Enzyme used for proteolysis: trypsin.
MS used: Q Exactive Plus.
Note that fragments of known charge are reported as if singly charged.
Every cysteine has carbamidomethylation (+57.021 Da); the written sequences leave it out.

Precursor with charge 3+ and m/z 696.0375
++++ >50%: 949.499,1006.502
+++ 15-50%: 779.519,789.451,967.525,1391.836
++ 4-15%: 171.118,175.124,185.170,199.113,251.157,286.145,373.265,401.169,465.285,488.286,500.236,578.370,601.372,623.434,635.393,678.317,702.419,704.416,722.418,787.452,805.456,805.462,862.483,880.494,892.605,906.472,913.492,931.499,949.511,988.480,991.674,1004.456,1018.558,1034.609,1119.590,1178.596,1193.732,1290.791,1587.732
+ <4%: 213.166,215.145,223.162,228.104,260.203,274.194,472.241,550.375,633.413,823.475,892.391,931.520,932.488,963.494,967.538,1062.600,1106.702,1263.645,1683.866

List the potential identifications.
HLTLLGSTGSIGCSTLDVVR
Conf.: 0.99

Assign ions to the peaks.
465.285 b4, 488.286 y4, 550.375 a5, 578.370 b5, 601.372 y5, 635.393 b6, 702.419 y6, 704.416 b7-H2O, 722.418 b7, 789.451 y7, 805.456 b8-H2O, 823.475 b8, 862.483 b9-H2O, 880.494 b9, 949.511 b10-H2O, 967.525 b10, 1006.502 y9, 1062.600 b11-H2O, 1119.590 y10, 1263.645 y12

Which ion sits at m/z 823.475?
The ion b8 accounts for m/z 823.475: the first 8 residues (HLTLLGST), charge 1+.

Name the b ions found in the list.
b4, b5, b6, b7, b8, b9 and b10.

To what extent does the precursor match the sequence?
The theoretical value, m/z 696.0369, yields a relative error of +0.9 ppm.